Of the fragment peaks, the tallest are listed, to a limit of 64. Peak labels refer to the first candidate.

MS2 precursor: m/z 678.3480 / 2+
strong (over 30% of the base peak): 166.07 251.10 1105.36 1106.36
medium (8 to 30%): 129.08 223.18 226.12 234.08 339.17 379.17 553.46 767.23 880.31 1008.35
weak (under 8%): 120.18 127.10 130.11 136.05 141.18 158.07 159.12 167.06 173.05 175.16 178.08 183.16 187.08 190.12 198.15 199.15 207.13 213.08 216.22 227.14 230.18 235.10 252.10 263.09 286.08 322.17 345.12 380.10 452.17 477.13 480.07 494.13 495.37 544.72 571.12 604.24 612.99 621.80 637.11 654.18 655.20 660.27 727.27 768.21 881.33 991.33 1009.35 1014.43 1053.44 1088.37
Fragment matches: 175.16 -> y(1)+, 322.17 -> y(2)+, 379.17 -> y(3)+, 494.13 -> y(4)+, 654.18 -> y(5)+, 767.23 -> y(6)+, 880.31 -> y(7)+, 1008.35 -> y(8)+, 1105.36 -> y(9)+, 553.46 -> y(9)++, 621.80 -> y(10)++, 251.10 -> b(2)+, 477.13 -> y(4)-NH3+, 637.11 -> y(5)-NH3+, 991.33 -> y(8)-NH3+, 1088.37 -> y(9)-NH3+, 234.08 -> b(2)-NH3+, 223.18 -> a(2)+, 380.10 -> y(3)+ iso1, 655.20 -> y(5)+ iso1, 768.21 -> y(6)+ iso1, 881.33 -> y(7)+ iso1, 1009.35 -> y(8)+ iso1, 1106.36 -> y(9)+ iso1
Peptide call: IHPQIIC(+57.02)DGFR 99%
PTMs: carbamidomethylation on C7; Elemental formula: C60H94N18O16S; Error: -0.1 ppm; Explained intensity: 67%; Measured neutral mass: 1354.681 Da

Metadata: Species: Plasmodium berghei anka. Formaldehyde-fixed parasites lysed in RIPA, anti-HA magnetic bead immunoprecipitation, on-bead urea reduction/alkylation and trypsin digestion, C18 desalting; nanoLC-ESI-MS/MS DDA on Q Exactive Plus or Orbitrap Fusion Lumos, 90 min C18 gradient. Recorded for this sample: strain: ANKA; extract: anti-HA co-immunoprecipitation. Fragment m/z values are accurate only to about 0.5.